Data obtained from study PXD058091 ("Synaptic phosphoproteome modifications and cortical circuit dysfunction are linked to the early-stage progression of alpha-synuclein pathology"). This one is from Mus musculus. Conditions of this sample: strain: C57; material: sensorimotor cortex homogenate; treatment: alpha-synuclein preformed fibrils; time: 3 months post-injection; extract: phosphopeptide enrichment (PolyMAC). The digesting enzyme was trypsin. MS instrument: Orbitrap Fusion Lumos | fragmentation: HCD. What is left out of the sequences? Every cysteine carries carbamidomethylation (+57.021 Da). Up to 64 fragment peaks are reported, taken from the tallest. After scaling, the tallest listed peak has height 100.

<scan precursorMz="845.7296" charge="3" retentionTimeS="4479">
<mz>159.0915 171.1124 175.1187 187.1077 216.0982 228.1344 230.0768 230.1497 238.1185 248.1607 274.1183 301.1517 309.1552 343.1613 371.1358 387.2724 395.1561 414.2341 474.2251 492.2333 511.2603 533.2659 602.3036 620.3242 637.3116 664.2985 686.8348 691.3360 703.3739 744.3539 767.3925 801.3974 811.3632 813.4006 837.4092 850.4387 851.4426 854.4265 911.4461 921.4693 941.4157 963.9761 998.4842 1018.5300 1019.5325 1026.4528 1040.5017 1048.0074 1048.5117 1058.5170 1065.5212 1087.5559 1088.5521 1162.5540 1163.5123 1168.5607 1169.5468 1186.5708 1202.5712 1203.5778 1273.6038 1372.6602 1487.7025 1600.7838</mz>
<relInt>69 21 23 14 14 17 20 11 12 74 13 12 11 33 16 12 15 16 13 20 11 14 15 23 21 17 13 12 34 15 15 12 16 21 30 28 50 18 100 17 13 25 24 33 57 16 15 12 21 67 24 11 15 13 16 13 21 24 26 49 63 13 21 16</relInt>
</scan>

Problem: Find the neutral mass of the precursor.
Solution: 2534.167 Da [(m/z − 1.00728) × 3].

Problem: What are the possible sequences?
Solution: LGGDVS[Phospho]PTQIDVSQFGSFKEDTK
ID confidence: 0.99

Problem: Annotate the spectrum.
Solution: 171.11 (b2+) | 187.11 (int(VS)) | 216.10 (int(SQ)) | 228.13 (b3+) | 230.08 (int(GGD)) | 230.15 (y2-H2O+) | 248.16 (y2+) | 343.16 (b4+) | 492.23 (y4+) | 620.32 (y5+) | 637.31 (y11++) | 686.83 (y12++) | 744.35 (y13++) | 767.39 (y6+) | 837.41 (b9-H3PO4+) | 854.43 (y7+) | 911.45 (y8+) | 963.98 (y17++) | 998.48 (y18-H3PO4++) | 1040.50 (y9-H2O+) | 1058.52 (y9+) | 1065.52 (b11-H3PO4+) | 1162.55 (y22-H3PO4++) | 1168.56 (y10-H2O+) | 1169.55 (y10-NH3+) | 1186.57 (y10+) | 1273.60 (y11+) | 1487.70 (y13+) | 1600.78 (y14+)

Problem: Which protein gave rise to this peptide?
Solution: Microtubule-associated protein 1B (Map1b, P14873), residues 1492 to 1514.

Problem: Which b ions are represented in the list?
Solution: b2, b3 and b4.

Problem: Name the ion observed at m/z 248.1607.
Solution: At m/z 248.1607: y2+, corresponding to the last 2 residues (TK), charge 1+.

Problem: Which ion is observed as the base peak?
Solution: The peak at m/z 911.4461 is the ion y8+, which here means the last 8 residues (GSFKEDTK), charge 1+.